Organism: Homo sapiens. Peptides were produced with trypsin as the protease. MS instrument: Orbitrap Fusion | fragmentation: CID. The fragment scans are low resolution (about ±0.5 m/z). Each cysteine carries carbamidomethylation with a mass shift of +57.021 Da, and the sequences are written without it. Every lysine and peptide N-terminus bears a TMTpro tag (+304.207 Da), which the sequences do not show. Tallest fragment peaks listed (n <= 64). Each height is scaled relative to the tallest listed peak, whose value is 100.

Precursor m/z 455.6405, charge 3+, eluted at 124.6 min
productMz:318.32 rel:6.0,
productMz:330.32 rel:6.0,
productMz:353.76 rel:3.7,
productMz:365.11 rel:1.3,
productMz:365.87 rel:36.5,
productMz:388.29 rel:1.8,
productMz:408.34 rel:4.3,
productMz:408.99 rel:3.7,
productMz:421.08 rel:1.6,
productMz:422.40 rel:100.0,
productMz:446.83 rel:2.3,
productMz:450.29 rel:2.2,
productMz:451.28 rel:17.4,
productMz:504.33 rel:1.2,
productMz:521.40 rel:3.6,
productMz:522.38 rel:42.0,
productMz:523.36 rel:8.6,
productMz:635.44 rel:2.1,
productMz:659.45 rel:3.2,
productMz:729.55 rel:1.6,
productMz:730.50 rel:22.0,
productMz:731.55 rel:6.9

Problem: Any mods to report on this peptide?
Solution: No reportable modification.

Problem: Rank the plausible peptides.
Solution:
* LLQAIAK, 0.99

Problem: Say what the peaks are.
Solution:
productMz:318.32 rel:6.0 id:y3++,
productMz:330.32 rel:6.0 id:?,
productMz:353.76 rel:3.7 id:y4++,
productMz:365.11 rel:1.3 id:?,
productMz:365.87 rel:36.5 id:b4++,
productMz:388.29 rel:1.8 id:?,
productMz:408.34 rel:4.3 id:?,
productMz:408.99 rel:3.7 id:?,
productMz:421.08 rel:1.6 id:?,
productMz:422.40 rel:100.0 id:b5++,
productMz:446.83 rel:2.3 id:?,
productMz:450.29 rel:2.2 id:?,
productMz:451.28 rel:17.4 id:y1+,
productMz:504.33 rel:1.2 id:?,
productMz:521.40 rel:3.6 id:?,
productMz:522.38 rel:42.0 id:y2+,
productMz:523.36 rel:8.6 id:y2+ iso1,
productMz:635.44 rel:2.1 id:y3+,
productMz:659.45 rel:3.2 id:b3+,
productMz:729.55 rel:1.6 id:?,
productMz:730.50 rel:22.0 id:b4+,
productMz:731.55 rel:6.9 id:b4+ iso1